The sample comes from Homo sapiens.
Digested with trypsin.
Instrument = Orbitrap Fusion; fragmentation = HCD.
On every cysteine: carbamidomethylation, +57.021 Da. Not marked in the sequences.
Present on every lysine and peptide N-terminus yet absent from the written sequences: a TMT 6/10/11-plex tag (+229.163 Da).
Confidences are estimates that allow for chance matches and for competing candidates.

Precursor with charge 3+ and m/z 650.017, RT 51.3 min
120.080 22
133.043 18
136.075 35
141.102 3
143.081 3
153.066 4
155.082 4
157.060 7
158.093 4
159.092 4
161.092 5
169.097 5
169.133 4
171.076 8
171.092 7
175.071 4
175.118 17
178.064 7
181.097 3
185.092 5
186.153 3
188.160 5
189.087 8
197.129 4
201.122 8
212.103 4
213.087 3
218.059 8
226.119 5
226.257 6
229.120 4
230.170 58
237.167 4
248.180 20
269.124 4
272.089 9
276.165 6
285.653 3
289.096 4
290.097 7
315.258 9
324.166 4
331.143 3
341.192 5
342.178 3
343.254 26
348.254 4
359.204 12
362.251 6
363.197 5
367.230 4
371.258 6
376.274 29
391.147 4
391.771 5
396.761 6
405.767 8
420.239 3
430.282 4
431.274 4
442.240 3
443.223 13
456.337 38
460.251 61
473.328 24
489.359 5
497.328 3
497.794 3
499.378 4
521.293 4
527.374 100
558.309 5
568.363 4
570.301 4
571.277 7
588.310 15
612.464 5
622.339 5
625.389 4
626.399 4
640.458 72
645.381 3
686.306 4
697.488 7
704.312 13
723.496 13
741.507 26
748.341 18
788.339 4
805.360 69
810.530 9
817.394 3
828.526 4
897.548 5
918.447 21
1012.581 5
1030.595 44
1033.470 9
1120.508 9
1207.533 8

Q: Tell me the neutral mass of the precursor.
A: It is 1947.029 Da, since (m/z − 1.00728) × 3 gives that value.

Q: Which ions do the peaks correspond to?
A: 276.165 y2+, 363.197 y3+, 460.251 y4+, 588.310 y5+, 748.341 y6+, 805.360 y7+, 918.447 y8+, 1033.470 y9+, 1120.508 y10+, 1207.533 y11+, 343.254 b1+, 456.337 b2+, 527.374 b3+, 640.458 b4+, 741.507 b5+, 1030.595 b8+, 442.240 y4-H2O+, 443.223 y4-NH3+, 570.301 y5-H2O+, 571.277 y5-NH3+, 285.653 y5-H2O++, 788.339 y7-NH3+, 723.496 b5-H2O+, 810.530 b6-H2O+, 1012.581 b8-H2O+, 315.258 a1+, 499.378 a3+, 612.464 a4+, 157.060 int(SS-H2O), 161.092 int(TS-CO), 171.076 int(TS-H2O), 175.071 int(SS), 185.092 int(PS), 189.087 int(TS), 201.122 int(DL-CO), 218.059 int(GC), 226.119 int(QP), 229.120 int(DL), 272.089 int(SSD-H2O), 289.096 int(CQ), 290.097 int(SSD), 331.143 int(LGC), 341.192 int(PSR), 391.147 int(TSSD), 133.043 imm. C(cam), 230.170 whole tag

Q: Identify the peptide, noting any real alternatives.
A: LLALTSSDLGCQPSRT (prob. 99%)

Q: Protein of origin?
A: Transmembrane protein 192 (TMEM192, Q8IY95), residues 256 to 271.